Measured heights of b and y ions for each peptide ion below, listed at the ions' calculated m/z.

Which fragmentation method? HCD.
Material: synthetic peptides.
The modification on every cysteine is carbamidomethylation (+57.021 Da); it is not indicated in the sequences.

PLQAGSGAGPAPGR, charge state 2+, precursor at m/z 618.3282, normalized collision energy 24
<pre>
175.1190 : 2 <y1>
211.1441 : 41 <b2>
232.1404 : 2 <y2>
329.1932 : 51 <y3>
339.2027 : 80 <b3>
400.2303 : 2 <y4>
410.2398 : 47 <b4>
467.2613 : 10 <b5>
497.2831 : 23 <y5>
513.2598 : 62 <y12++>
554.2933 : 64 <b6>
554.3045 : 64 <y6>
569.8018 : 18 <y13++>
611.3148 : 7 <b7>
625.3416 : 18 <y7>
682.3519 : 59 <b8>
682.3631 : 59 <y8>
739.3734 : 10 <b9>
769.3951 : 31 <y9>
826.4166 : 96 <y10>
897.4537 : 100 <y11>
907.4632 : 27 <b11>
1025.5123 : 71 <y12>
1138.5963 : 2 <y13>
</pre>

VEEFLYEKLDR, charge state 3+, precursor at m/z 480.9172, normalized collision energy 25
<pre>
175.1190 : 4 <y1>
229.1183 : 23 <b2>
266.1661 : 1 <y4++>
290.1459 : 1 <y2>
330.6874 : 1 <y5++>
358.1609 : 2 <b3>
403.2299 : 3 <y3>
412.2191 : 6 <y6++>
468.7611 : 8 <y7++>
505.2293 : 1 <b4>
531.3250 : 4 <y4>
542.2953 : 20 <y8++>
606.8166 : 100 <y9++>
618.3134 : 1 <b5>
660.3675 : 7 <y5>
671.3379 : 85 <y10++>
781.3767 : 1 <b6>
823.4308 : 10 <y6>
936.5149 : 4 <y7>
1038.5143 : 1 <b8>
1083.5834 : 1 <y8>
</pre>

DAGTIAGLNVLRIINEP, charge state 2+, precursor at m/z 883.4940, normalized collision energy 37
<pre>
116.0706 : 41 <y1>
187.0713 : 67 <b2>
244.0928 : 98 <b3>
345.1405 : 88 <b4>
359.1561 : 3 <y3>
458.2245 : 10 <b5>
529.2617 : 6 <b6>
586.2831 : 6 <b7>
591.3355 : 3 <b12++>
699.3672 : 3 <b8>
741.4254 : 27 <y6>
813.4101 : 2 <b9>
854.5094 : 32 <y7>
912.4785 : 5 <b10>
953.5778 : 22 <y8>
1067.6207 : 49 <y9>
1180.7048 : 21 <y10>
1181.6637 : 30 <b12>
1237.7263 : 100 <y11>
1294.7478 : 11 <b13>
1308.7634 : 100 <y12>
1407.8318 : 10 <b14>
1421.8475 : 18 <y13>
1521.8748 : 8 <b15>
1522.8951 : 5 <y14>
1650.9174 : 3 <b16>
</pre>